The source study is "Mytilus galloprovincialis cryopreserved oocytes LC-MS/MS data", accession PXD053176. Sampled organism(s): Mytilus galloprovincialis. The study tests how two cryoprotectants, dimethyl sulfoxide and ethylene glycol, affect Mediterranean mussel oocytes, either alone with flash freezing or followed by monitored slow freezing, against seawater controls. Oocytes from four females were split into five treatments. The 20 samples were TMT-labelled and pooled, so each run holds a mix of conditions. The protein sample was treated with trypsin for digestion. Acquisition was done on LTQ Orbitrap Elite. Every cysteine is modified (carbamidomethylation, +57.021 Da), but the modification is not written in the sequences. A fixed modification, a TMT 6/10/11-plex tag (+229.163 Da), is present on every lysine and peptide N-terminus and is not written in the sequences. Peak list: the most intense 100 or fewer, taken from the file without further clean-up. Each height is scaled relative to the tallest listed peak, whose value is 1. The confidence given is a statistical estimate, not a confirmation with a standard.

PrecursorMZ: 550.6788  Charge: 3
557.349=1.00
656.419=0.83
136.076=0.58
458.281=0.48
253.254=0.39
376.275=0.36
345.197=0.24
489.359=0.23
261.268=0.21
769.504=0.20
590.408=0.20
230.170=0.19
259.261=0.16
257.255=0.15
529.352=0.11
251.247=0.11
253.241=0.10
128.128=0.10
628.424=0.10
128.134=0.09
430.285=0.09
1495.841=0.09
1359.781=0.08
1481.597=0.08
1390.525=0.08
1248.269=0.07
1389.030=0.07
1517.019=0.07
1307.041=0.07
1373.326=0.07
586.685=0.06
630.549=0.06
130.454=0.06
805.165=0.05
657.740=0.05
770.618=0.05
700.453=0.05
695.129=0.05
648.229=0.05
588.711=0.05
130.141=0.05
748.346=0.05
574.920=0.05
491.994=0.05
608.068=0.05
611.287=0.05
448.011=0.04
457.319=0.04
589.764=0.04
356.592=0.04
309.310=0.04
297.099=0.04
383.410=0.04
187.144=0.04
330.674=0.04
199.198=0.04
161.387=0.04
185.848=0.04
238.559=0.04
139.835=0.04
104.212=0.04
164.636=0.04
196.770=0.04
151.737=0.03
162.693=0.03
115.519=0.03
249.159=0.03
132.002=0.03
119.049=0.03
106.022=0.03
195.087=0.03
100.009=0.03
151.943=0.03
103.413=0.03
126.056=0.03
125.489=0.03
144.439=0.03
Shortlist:
1. DIVVLYQTLK [0.99]
Modified residues: only the fixed ones; Theoretical neutral mass: 1649.0169 Da; Precursor mass error: -1.4 ppm; Species: Mytilus galloprovincialis; Observed mass: 1649.015 Da; Order not shown by the fragments: Y6-Q7
Ion assignments: 128.128 = reporter | 128.134 = reporter | 130.141 = reporter | 136.076 = immonium Y | 230.170 = whole tag | 345.197 = b(1) | 376.275 = y(1) | 430.285 = a(2) | 458.281 = b(2) | 489.359 = y(2) | 529.352 = a(3) | 557.349 = b(3) | 590.408 = y(3) | 628.424 = a(4) | 656.419 = b(4) | 700.453 = y(4)-H2O | 769.504 = b(5)